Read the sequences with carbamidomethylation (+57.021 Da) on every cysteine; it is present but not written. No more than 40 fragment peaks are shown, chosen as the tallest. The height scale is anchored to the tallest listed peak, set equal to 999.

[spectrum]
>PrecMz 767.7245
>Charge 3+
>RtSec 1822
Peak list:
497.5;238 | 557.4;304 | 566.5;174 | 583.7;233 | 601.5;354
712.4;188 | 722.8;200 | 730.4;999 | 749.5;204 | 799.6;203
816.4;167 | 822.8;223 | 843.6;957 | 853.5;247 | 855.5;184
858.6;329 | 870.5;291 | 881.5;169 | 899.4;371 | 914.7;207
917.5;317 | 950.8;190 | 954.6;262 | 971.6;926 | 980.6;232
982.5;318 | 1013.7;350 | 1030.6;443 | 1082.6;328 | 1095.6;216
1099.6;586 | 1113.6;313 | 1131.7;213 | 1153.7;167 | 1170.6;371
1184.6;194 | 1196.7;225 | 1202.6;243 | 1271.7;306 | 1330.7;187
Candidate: FHTQTGGSTLTAQQIENNVVR 90%
Explained intensity: 63% | Measured neutral mass: 2300.152 Da
Explained peaks:
| m/z | ion |
|---|---|
| 557.4 | b11-H2O^2+ |
| 566.5 | b11^2+ |
| 601.5 | y5 |
| 712.4 | y6-H2O or b7-NH3 |
| 730.4 | y6 |
| 816.4 | b8 |
| 843.6 | y7 |
| 917.5 | b9 |
| 954.6 | y8-NH3 |
| 971.6 | y8 |
| 1030.6 | b10 |
| 1082.6 | y9-NH3 |
| 1099.6 | y9 |
| 1113.6 | b11-H2O |
| 1131.7 | b11 |
| 1153.7 | y10-NH3 |
| 1170.6 | y10 |
| 1184.6 | b12-H2O |
| 1202.6 | b12 |
| 1271.7 | y11 |
| 1330.7 | b13 |

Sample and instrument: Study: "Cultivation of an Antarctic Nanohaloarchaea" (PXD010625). Experimental condition: run type: fraction series; organism: Candidatus Nanohaloarchaeum antarcticus with Halorubrum lacusprofundi (enrichment co-culture); material: cells (whole cell protein extract); extract: SDS-PAGE gel slice, in-gel trypsin digest; fraction: gel slice 95-175 kDa. Digest: trypsin. Instrument: Orbitrap Fusion Lumos. The fragment scans are low resolution (about ±0.5 m/z).